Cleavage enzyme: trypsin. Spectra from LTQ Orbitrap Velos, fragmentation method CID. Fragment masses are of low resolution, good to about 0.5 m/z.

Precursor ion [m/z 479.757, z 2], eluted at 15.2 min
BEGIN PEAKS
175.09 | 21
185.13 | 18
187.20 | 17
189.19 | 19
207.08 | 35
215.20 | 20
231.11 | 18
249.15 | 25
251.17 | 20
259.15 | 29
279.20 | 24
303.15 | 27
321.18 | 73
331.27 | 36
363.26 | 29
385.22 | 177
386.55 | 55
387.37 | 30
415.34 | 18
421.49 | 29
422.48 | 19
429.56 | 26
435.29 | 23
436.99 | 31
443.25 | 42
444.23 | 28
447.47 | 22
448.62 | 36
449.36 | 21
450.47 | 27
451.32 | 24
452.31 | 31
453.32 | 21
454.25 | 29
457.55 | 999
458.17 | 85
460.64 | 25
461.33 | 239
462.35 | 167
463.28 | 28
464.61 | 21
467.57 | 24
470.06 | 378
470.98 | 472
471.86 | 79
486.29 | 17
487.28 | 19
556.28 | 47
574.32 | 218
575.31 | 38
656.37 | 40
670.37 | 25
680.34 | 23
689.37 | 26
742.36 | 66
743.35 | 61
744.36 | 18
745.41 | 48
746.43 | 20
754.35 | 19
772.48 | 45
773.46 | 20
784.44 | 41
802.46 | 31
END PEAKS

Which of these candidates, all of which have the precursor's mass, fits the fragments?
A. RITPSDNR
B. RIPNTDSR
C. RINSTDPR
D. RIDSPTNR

Choice D, RIDSPTNR. The b and y ions that match come to 5 for A, 4 for B, 7 for C and 9 for D.

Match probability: 0.99
Peak annotations: y1 at 175.09, b3 at 385.22, b4-H2O at 454.25, p-H2O++ at 470.98, y5-H2O at 556.28, y5 at 574.32, y5 isotope at 575.31, b6 at 670.37, y6 at 689.37, y7 at 802.46